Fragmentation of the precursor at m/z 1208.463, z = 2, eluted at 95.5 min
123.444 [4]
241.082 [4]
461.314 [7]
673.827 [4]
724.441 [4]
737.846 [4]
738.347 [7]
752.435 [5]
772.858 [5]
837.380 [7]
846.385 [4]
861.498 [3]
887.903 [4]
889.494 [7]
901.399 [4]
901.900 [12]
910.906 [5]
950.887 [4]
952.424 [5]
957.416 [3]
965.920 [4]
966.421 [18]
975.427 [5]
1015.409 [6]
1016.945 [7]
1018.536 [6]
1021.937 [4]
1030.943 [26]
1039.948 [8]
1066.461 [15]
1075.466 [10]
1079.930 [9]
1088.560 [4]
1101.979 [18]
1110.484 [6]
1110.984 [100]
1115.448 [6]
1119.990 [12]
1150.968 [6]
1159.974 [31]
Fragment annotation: 461.314 (b1 +[TMTpro]-R); 752.435 (b3 +QY); 889.494 (b4 +H); 1018.536 (b5 +E); 737.846 (b9-H3PO4 2+); 724.441 (a3); 861.498 (a4)
Top hit: [TMTpro]-RQYHES[Phospho]EEES[Phospho]EEEEAA
Estimated confidence: fairly confident
Mods: a TMTpro tag on the N-terminus, phosphorylation on S6 and phosphorylation on S10; Molecular formula: C86[13C]7H141N23[15N]2O46P2; Calculated monoisotopic mass: 2414.9113 Da; Share of listed intensity explained: 9%; Bond coverage: 4 of 15; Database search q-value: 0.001; Residues the ladder does not order: Q2-Y3, S6-A16

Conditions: Taxon: Homo sapiens. The sample: method: TMTpro 18-plex, Orbitrap HCD MS2. Proteins were digested with trypsin. Fragmentation type: HCD.